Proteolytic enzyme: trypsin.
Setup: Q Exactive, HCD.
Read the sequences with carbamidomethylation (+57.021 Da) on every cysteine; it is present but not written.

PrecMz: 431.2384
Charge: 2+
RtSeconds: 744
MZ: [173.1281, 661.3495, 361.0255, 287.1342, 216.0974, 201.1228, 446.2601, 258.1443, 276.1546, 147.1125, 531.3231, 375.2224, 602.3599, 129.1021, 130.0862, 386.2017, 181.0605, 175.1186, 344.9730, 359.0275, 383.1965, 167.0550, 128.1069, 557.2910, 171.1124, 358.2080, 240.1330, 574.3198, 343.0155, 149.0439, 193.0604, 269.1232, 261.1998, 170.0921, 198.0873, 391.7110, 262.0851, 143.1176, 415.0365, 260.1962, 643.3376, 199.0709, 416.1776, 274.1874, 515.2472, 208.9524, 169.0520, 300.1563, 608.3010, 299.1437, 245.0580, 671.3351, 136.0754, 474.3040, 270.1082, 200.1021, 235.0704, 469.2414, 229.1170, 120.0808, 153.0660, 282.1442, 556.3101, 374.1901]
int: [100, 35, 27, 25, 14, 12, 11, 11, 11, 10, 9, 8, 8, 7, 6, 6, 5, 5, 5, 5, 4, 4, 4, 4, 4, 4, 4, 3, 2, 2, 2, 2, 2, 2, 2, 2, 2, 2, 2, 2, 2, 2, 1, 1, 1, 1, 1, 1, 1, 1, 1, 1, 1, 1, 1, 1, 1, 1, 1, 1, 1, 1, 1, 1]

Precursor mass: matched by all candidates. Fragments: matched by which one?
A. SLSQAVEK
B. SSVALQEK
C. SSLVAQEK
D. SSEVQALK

Option A. Count the b and y ions that match: 7 for A, 2 for B, 3 for C and 2 for D.

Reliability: confident, 99%
Peak assignments: y1-H2O+ (129.1021), y1-NH3+ (130.0862), internal-AV-CO (143.1176), y1+ (147.1125), internal-AV (171.1124), a2+ (173.1281), internal-SQ-H2O (198.0873), internal-QA (200.1021), b2+ (201.1228), internal-SQ (216.0974), internal-VE (229.1170), y2-H2O+ (258.1443), internal-SQA-H2O (269.1232), y2+ (276.1546), internal-AVE-H2O (282.1442), internal-SQA (287.1342), internal-AVE (300.1563), y3+ (375.2224), internal-SQAV (386.2017), y4+ (446.2601), b5-H2O+ (469.2414), y5-H2O+ (556.3101), y5-NH3+ (557.2910), y5+ (574.3198), y6-H2O+ (643.3376), y6+ (661.3495)